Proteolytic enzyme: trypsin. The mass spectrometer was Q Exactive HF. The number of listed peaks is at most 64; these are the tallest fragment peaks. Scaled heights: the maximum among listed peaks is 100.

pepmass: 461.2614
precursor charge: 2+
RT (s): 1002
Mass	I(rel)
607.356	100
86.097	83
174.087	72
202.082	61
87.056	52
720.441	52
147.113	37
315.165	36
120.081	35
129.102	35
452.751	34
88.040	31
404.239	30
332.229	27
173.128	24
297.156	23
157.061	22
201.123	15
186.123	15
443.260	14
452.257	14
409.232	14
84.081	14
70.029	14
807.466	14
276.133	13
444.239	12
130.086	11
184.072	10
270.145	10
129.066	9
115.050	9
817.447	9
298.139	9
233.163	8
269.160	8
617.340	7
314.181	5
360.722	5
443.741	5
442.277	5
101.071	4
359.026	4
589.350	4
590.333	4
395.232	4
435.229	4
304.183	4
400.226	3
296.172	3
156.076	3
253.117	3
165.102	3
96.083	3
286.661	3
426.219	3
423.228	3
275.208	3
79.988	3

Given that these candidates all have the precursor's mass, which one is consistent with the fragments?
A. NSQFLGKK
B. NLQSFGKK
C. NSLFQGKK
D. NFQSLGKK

C

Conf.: 99%
Annotation:
607.36 y5
86.10 immonium L/I
174.09 a2
202.08 b2
87.06 a1
720.44 y6
147.11 y1
315.17 b3
120.08 immonium F
129.10 y1-H2O
452.75 parent-NH3^2+
404.24 y7^2+
332.23 y3
173.13 internal-SL-CO
297.16 b3-H2O
201.12 internal-SL
186.12 internal-GK
443.26 y4-NH3
452.26 parent-H2O^2+
84.08 immonium K-NH3
807.47 y7
276.13 internal-FQ
130.09 y1-NH3
184.07 b2-H2O
298.14 b3-NH3
314.18 internal-QGK
360.72 y6^2+
442.28 y4-H2O
101.07 immonium Q
590.33 y5-NH3
395.23 y7-H2O^2+
304.18 y5^2+
275.21 y2